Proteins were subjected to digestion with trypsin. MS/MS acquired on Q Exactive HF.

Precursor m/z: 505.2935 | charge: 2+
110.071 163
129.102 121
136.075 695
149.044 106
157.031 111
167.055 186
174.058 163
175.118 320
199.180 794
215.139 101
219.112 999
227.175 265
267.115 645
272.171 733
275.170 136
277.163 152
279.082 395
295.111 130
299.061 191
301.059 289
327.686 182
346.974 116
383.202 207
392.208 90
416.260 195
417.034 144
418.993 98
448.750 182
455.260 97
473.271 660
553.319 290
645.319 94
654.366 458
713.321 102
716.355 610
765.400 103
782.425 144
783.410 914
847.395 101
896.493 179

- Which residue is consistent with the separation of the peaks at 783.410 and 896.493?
  Taking the difference yields 113.083, in agreement with leucine or isoleucine (L/I), residue mass 113.084.

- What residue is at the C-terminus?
  R (arginine).

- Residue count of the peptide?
  A total of 8 residues.

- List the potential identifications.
  LLETHQIR
Match probability: 0.99

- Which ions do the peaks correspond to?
  Imm-H at 110.07; y1 at 175.12; a2 at 199.18; b2 at 227.18; y4 2+ at 277.16; y5 2+ at 327.69; y6-H2O 2+ at 383.20; y6 2+ at 392.21; y3 at 416.26; y7 2+ at 448.75; y4 at 553.32; y5 at 654.37; y6-H2O at 765.40; y6 at 783.41; y7 at 896.49
Probable co-eluting peptide: YMAGDPTAGK (2+), giving y3 at 275.17; b2 at 295.11; y5 at 473.27; y7 at 645.32; y8 at 716.36; y9 at 847.40